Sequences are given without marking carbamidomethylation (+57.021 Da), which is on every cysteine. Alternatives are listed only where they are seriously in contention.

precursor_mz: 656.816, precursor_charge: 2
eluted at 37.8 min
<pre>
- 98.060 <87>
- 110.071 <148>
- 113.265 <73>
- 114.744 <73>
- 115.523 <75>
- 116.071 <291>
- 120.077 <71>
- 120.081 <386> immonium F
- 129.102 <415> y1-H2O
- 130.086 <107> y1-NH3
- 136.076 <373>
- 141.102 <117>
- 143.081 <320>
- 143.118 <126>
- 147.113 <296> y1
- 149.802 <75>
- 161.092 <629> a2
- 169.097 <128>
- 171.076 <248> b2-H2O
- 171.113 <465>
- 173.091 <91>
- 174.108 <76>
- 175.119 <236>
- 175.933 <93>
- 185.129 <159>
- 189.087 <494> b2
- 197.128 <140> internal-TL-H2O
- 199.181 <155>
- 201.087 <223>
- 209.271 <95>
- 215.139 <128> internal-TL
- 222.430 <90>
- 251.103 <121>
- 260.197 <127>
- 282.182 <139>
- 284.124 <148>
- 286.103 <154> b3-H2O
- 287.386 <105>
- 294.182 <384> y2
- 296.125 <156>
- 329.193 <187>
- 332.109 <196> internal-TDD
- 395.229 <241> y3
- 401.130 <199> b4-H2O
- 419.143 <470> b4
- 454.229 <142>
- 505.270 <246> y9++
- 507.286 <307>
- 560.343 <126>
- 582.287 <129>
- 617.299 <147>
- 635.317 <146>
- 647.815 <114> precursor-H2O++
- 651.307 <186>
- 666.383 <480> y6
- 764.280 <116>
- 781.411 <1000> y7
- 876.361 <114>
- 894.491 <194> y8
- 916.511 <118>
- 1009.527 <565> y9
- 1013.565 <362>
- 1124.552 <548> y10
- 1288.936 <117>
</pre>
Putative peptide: STDDIDGTLTFK - 99%
PTMs: none; Elemental formula: C56H89N13O23; Calculated monoisotopic mass: 1311.6194 Da; Bond coverage: 8 of 11; Source protein: Outer membrane protein beta-barrel domain-containing protein (CTM62_11425, A0A2D3L9X3); Species: Prevotella intermedia; Precursor neutral mass: 1311.617 Da; Specificity: one end was not made by the enzyme; Order taken from the database: S1-T2, G7-L9

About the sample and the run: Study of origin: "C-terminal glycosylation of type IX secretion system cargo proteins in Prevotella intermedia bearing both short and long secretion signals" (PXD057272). Source organism: Prevotella intermedia ATCC 25611 = DSM 20706. Proteolysis: trypsin. Mass spectrometer used: Orbitrap Fusion Lumos.